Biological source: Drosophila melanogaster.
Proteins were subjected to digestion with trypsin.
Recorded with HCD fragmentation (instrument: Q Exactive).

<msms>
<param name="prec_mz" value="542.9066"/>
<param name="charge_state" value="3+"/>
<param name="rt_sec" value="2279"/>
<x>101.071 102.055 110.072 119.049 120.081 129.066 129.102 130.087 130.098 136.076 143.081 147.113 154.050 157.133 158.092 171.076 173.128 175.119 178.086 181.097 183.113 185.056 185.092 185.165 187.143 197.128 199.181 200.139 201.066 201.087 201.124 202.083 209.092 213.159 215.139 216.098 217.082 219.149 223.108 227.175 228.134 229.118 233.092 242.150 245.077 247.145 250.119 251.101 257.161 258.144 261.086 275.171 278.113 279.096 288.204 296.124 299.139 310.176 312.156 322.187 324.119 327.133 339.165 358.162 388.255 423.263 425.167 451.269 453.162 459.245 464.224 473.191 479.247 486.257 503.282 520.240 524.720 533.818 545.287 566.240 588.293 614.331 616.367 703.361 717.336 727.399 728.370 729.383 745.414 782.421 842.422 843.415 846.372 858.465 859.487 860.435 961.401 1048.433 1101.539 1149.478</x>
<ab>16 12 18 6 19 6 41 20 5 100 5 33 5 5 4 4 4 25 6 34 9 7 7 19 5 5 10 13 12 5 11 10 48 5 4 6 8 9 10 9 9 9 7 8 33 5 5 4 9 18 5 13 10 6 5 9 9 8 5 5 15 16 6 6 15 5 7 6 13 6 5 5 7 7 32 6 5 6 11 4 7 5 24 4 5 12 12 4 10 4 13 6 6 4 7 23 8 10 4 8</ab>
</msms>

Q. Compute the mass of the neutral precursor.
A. Computed: 1625.698 Da. Method: (m/z − 1.00728) × 3.

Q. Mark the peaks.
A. {"175.119": "y(1) +R", "322.187": "y(2) +F", "459.245": "y(3) +H", "588.293": "y(4) +E", "717.336": "y(5) +E", "846.372": "y(6) +E", "961.401": "y(7) +D", "1048.433": "y(8) +S", "524.720": "y(8)^2", "1149.478": "y(9) +T", "251.101": "b(2) +YS", "158.092": "y(1)-17", "566.240": "y(9)-18^2", "233.092": "b(2)-18", "223.108": "a(2)", "102.055": "immonium E", "110.072": "immonium H", "120.081": "immonium F", "136.076": "immonium Y"}

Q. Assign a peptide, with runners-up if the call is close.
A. YSNITSDEEEHFR
Probability correct: 0.99
Other candidates: n/a